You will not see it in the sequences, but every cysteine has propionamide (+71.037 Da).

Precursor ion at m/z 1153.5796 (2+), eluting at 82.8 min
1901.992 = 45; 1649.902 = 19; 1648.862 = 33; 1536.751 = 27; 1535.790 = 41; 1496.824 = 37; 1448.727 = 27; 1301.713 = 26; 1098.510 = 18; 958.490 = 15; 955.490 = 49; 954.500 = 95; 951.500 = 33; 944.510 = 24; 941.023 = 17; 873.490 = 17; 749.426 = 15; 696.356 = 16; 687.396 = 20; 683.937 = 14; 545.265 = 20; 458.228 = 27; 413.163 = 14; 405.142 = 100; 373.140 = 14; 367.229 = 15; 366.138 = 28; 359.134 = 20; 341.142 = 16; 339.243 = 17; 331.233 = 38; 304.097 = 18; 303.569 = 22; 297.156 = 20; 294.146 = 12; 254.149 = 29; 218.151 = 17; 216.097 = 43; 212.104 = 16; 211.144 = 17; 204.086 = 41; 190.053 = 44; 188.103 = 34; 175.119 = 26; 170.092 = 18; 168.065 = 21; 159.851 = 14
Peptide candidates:
- (ac)-M(ox)NTPGVLSFTQQAWEQVLAK | near certain
Formula: C103H160N26O32S; Calculated monoisotopic mass: 2305.1413 Da; Share of listed intensity explained: 39%; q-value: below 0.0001; From protein: Sec1 family domain containing 2 (SCFD2, A0AAA9SE28); Species: Bos taurus; Order taken from the database: P4-V6, F9-Q12, E15-V17, A19-K20
Interpreted peaks:
b3+: 405.142
y17+: 1901.992
b1+: 190.053
y13+: 1535.790
y3+: 331.233
y14+: 1648.862
y17++: 951.500
int PGV: 254.149
y12+: 1448.727
y8+: 944.510
y6+: 687.396
b2+: 304.097
y7+: 873.490
y2+: 218.151
b3-CH4SO+: 341.142

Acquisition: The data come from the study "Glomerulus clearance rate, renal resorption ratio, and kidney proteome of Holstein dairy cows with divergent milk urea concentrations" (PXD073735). Sample: Bos taurus. Experimental condition: strain: German Holstein; material: kidney cortex and medulla; medium: total mixed ration, 15% crude protein. Protease used: trypsin. The mass spectrometer used for acquisition was Q Exactive HF.